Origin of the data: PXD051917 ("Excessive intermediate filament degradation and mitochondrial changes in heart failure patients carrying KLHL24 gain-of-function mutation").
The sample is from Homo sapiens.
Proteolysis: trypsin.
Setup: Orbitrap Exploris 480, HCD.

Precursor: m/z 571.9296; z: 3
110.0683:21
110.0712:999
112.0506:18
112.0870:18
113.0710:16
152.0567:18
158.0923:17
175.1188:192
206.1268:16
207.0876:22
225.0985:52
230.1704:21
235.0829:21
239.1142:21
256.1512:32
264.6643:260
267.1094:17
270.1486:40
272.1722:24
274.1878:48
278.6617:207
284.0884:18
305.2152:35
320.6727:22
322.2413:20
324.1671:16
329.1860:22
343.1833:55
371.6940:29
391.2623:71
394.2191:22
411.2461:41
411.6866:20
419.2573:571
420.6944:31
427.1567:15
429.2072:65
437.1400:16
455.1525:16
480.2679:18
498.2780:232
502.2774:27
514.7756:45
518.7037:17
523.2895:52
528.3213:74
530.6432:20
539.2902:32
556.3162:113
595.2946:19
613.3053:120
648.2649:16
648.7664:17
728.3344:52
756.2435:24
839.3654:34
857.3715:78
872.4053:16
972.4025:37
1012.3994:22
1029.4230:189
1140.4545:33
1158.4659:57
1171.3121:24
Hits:
  (tmtpro)-NHEGDEDDSHVR (secure)
Calculated monoisotopic mass: 1712.7675 Da | Mass error: -0.3 ppm | Intensity explained: 83% | Cleavages seen: 11 of 11 | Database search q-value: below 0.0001 | Protein: E3 ubiquitin-protein ligase CHIP (STUB1, Q9UNE7) | Protein's organism: Homo sapiens | Measured neutral mass: 1712.767 Da | Order taken from the database: none
Annotation: 110.0712 = immonium H, 419.2573 = b1, 498.2780 = y4, 278.6617 = b2 2+, 175.1188 = y1, 1029.4230 = y9, 613.3053 = y5, 556.3162 = b2, 857.3715 = y7, 528.3213 = a2, 391.2623 = a1, 429.2072 = b5 2+, 1158.4659 = y10, 343.1833 = b3 2+, 225.0985 = SH internal, 728.3344 = y6, 274.1878 = y2, 411.2461 = y3, 270.1486 = b2-NH3 2+, 972.4025 = y8, 305.2152 = tag ion, 839.3654 = y7-H2O, 1140.4545 = y10-H2O, 539.2902 = b2-NH3, 420.6944 = b5-NH3 2+, 371.6940 = b4 2+, 394.2191 = y3-NH3, 1012.3994 = y9-NH3, 207.0876 = SH-H2O internal, 239.1142 = HE-CO internal, 595.2946 = y5-H2O, 112.0870 = immonium R-NH3, 480.2679 = y4-H2O, 648.7664 = y11 2+ iso1, 158.0923 = y1-NH3, 267.1094 = HE internal, 324.1671 = SHV internal, 206.1268 = y3 2+, 455.1525 = DDSH internal, 648.2649 = y11 2+